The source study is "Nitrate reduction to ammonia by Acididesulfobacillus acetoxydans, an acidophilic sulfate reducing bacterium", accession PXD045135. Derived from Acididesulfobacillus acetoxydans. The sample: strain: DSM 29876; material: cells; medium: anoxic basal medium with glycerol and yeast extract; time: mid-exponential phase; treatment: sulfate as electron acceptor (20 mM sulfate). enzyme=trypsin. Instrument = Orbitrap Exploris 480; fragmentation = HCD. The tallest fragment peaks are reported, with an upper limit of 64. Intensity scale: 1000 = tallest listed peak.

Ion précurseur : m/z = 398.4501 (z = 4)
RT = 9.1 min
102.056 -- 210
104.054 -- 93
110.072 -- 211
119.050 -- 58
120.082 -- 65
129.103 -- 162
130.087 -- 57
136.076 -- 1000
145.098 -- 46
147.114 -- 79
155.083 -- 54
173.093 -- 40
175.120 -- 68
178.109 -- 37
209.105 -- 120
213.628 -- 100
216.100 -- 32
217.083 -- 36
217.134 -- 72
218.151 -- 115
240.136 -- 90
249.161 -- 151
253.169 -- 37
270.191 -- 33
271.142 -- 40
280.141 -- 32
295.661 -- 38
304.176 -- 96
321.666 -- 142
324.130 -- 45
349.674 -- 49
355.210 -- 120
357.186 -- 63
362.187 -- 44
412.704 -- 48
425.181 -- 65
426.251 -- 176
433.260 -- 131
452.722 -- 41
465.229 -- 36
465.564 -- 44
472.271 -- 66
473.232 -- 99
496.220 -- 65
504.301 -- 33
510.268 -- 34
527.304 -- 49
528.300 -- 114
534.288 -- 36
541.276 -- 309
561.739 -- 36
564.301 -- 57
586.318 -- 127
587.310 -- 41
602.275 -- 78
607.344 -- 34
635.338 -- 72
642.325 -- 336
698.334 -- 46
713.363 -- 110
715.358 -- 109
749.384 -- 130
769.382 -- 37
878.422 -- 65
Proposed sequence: YLRMANEATDAHAK
Reliability: 99%
Lower-ranked matches: -
Modified residues: none; Formula: C67H107N21O22S; Calculated monoisotopic mass: 1589.7620 Da; Cleavages seen: 11 of 13; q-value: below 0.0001; Source protein: Spore coat protein CotF-like (DEACI_2497, A0A8S0W3M0); Protein positions: 40-53; Residues whose order the peaks leave open: Y1-R3
Annotated peaks:
immonium E 102.056
immonium M 104.054
immonium H 110.072
y1-H2O 129.103
y1-NH3 130.087
immonium Y 136.076
internal AT-CO 145.098
y1 147.114
internal AT-H2O 155.083
internal AT 173.093
y3(2+) 178.109
internal AH 209.105
y4(2+) 213.628
internal TD 217.083
b3(2+) 217.134
y2 218.151
a2 249.161
y5(2+) 271.142
internal AHA 280.141
y6(2+) 321.666
internal DAH 324.130
y3 355.210
y7(2+) 357.186
y8-H2O(2+) 412.704
internal TDAH 425.181
y4 426.251
b3 433.260
internal LRMA 472.271
internal RMAN 473.232
y5 541.276
b4 564.301
a5 607.344
b5 635.338
y6 642.325
y7 713.363
b6 749.384
b7 878.422